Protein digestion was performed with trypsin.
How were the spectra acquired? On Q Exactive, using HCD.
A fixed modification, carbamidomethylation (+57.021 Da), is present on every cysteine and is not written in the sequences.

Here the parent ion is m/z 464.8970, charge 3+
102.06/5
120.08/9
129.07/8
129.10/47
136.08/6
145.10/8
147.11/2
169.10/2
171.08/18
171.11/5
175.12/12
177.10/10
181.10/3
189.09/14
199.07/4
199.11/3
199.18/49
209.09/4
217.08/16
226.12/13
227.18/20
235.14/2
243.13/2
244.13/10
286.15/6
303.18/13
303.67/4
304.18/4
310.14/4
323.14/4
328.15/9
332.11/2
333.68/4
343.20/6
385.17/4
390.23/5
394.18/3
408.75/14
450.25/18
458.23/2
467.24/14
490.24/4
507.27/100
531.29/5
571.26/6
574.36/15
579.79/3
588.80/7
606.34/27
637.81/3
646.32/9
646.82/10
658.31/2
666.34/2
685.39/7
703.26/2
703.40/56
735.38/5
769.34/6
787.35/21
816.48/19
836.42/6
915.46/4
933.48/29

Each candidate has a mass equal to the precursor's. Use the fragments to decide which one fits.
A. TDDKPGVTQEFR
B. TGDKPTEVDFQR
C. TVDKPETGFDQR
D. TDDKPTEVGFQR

TDDKPTEVGFQR, listed as D. The matched b and y ions number 10 for A, 4 for B, 3 for C and 18 for D.

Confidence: 99%
Marked peaks: 102.06 = imm E; 120.08 = imm F; 171.11 = internal PT-CO; 175.12 = y1; 181.10 = internal PT-H2O; 189.09 = a2; 199.07 = b2-H2O; 199.11 = internal PT; 217.08 = b2; 244.13 = internal DK; 286.15 = y2-NH3; 303.18 = y2; 303.67 = y5 2+; 310.14 = internal PTE-H2O; 328.15 = internal PTE; 332.11 = b3; 385.17 = b7-H2O 2+; 394.18 = b7 2+; 450.25 = y3; 458.23 = y8-H2O 2+; 467.24 = y8 2+; 490.24 = y4-NH3; 507.27 = y4; 531.29 = y9 2+; 588.80 = y10 2+; 606.34 = y5; 637.81 = y11-NH3 2+; 646.32 = y11 2+; 646.82 = y11 2+ isotope; 658.31 = b6; 735.38 = y6; 769.34 = b7-H2O; 787.35 = b7; 836.42 = y7; 933.48 = y8